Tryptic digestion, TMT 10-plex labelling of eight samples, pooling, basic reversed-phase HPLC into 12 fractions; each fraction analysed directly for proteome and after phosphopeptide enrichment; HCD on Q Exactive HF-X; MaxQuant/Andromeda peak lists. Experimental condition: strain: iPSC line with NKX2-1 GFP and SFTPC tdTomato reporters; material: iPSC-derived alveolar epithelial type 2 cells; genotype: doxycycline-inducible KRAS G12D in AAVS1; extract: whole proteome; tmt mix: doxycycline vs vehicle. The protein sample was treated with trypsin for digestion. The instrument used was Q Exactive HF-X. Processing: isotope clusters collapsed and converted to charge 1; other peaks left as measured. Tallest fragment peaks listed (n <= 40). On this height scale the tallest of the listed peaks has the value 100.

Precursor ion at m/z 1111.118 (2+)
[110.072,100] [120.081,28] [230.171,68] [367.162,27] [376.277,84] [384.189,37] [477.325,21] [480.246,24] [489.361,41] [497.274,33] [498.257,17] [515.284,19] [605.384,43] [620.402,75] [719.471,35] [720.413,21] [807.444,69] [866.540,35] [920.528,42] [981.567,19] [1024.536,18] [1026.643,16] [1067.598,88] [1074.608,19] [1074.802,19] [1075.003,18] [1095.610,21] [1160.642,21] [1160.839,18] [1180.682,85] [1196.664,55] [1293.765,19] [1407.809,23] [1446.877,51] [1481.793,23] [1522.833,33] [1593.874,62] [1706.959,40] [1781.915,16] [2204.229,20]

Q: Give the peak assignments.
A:
- y1 +K(tmt), 376.28
- y2 +T, 477.33
- y3 +Q, 605.38
- y4 +D, 720.41
- y5 +S, 807.44
- y6 +L, 920.53
- y7 +F, 1067.60
- y8 +I, 1180.68
- y9 +I, 1293.77
- y10 +N, 1407.81
- y11 +D, 1522.83
- y12 +A, 1593.87
- y13 +I, 1706.96
- b5, 515.28
- b4-H2O, 384.19
- b5-H2O, 497.27
- b5-NH3, 498.26
- b10-NH3, 1024.54
- F immonium, 120.08
- cleaved tag, 230.17

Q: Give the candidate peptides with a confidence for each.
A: QATTIIADNIIFLSDQTK(tmt)
Probability correct: 99%

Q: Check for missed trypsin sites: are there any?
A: Zero missed sites.

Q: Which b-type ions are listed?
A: b5.